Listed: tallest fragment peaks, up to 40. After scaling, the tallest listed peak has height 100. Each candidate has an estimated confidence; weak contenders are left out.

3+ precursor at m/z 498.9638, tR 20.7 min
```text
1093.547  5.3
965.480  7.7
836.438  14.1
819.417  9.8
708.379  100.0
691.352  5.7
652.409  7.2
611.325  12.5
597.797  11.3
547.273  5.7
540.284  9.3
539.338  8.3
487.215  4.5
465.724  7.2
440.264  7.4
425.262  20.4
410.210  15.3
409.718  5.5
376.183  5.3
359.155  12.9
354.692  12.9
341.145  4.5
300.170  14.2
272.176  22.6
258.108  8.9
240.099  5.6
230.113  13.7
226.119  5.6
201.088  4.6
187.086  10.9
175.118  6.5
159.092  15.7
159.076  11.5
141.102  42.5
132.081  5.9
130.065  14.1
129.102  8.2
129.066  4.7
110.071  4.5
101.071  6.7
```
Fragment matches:
- y4, 440.264
- y5 +V, 539.338
- y6 +L, 652.409
- y1-H2O, 129.102
- b2-H2O, 226.119
- b3-NH3, 341.145
- H immonium, 110.071
What it could be:
#1 DKNKPFLLVVGHK, high, 90%
Modifications: none; Elemental formula: C70H115N19O17; Calculated mass: 1493.8718 Da; Protein match: Sulfatase (Amuc_1074, B2UR15); Measured neutral mass: 1493.870 Da; Order not fixed by the main ion series: D1-L7, V10-K13

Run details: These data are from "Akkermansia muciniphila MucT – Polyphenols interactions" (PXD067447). Biological source: Akkermansia muciniphila ATCC BAA-835. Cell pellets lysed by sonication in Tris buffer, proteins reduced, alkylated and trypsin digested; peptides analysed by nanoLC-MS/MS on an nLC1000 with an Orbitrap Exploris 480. Sample details: strain: MucT (ATCC BAA-835); material: cells; medium: basal medium; treatment: vehicle control; time: 21 h. The proteins had been digested by trypsin. Fragmentation by HCD; spectra measured on Orbitrap Exploris 480.